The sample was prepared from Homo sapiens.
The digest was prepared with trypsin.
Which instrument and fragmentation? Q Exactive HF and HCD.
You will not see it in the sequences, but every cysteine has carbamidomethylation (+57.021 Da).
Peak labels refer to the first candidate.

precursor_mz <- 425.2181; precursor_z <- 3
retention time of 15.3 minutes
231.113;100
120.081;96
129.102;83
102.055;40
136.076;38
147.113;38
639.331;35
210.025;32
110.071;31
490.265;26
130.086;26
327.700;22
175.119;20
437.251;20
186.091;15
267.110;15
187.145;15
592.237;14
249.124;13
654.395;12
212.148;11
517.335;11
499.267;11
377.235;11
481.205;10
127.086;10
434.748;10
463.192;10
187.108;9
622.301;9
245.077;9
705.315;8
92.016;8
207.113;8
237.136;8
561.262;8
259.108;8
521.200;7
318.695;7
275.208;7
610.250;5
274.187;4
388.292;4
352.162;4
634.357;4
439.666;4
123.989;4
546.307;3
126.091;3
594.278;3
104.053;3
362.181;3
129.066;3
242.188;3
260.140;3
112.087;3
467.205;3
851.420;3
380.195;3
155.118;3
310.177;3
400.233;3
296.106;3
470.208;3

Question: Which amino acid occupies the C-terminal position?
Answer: K = lysine.

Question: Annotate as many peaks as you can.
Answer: 147.11 (y1+) | 275.21 (y2+) | 388.29 (y3+) | 517.34 (y4+) | 654.40 (y5+) | 327.70 (y5++) | 377.24 (y6++) | 434.75 (y7++) | 499.27 (y8++) | 129.10 (y1-H2O+) | 130.09 (y1-NH3+) | 318.70 (y5-H2O++) | 490.27 (y8-H2O++) | 259.11 (b2-H2O+) | 102.06 (a1+) | 249.12 (a2+) | 352.16 (internal DVH) | 362.18 (internal HEL-H2O) | 380.20 (internal HEL) | 481.21 (internal EDVH) | 110.07 (Imm-H) | 120.08 (Imm-F)

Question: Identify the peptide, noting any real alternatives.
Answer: EFEDVHELKK
ID confidence: firm, 99%

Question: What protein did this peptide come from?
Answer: Leucine-rich repeat-containing protein 17 (LRRC17, Q8N6Y2), residues 287 to 296.

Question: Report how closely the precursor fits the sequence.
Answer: From the calculated m/z, 425.2189, an error of -2.0 ppm follows.

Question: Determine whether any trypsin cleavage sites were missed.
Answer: Count: 1. Location: after K9.

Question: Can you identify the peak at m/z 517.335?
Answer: The peak at m/z 517.335 belongs to y4+, i.e. the last 4 residues (ELKK), charge 1+.